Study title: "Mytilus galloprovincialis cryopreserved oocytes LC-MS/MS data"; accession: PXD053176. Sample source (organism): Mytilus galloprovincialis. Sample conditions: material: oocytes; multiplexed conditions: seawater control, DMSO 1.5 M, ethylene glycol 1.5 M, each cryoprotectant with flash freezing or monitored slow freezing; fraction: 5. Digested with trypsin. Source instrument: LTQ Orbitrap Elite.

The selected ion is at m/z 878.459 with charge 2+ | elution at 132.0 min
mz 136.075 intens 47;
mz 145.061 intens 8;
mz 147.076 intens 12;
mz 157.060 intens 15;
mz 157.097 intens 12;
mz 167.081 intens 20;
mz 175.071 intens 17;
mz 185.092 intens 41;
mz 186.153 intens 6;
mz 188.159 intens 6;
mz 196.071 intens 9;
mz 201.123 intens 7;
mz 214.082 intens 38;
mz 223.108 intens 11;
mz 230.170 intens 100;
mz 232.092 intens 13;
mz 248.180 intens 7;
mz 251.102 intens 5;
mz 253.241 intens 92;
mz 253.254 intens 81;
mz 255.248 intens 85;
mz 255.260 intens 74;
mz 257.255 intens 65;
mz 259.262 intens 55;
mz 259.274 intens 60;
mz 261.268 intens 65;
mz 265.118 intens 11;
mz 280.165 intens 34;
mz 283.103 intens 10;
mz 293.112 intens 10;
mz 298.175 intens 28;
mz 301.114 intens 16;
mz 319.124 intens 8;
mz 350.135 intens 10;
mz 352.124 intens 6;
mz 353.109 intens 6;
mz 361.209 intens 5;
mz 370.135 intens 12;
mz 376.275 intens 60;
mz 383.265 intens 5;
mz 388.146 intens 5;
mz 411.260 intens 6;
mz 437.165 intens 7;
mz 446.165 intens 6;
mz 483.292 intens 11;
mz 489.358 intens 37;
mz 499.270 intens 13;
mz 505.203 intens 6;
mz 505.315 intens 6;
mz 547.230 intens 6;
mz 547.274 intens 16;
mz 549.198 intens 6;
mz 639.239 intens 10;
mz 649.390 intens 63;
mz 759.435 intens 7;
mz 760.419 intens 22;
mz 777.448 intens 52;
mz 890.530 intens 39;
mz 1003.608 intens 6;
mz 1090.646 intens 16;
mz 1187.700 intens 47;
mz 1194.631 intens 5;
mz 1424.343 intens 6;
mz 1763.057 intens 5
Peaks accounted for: 136.075 -> immonium Y; 147.076 -> a2; 157.060 -> b2-H2O; 175.071 -> b2; 214.082 -> b3-H2O; 230.170 -> tag ion; 232.092 -> b3; 280.165 -> int. PSL-H2O; 298.175 -> int. PSL; 301.114 -> b4-H2O; 319.124 -> b4; 376.275 -> y1; 388.146 -> b5-H2O; 411.260 -> int. PSLL; 489.358 -> y2; 649.390 -> y3; 759.435 -> y4-H2O; 760.419 -> y4-NH3; 777.448 -> y4; 890.530 -> y5; 1003.608 -> y6; 1090.646 -> y7; 1187.700 -> y8
What it could be: {"SSGSSYPSLLQC(+57.02)LK(+229.16)": "very strong, 99%"}
Mods: carbamidomethylation on C12 and a TMT 6/10/11-plex tag on K14; Formula: C73[13C]4H127N18[15N]O25S; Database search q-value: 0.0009; Source protein: Trypsin (P00761)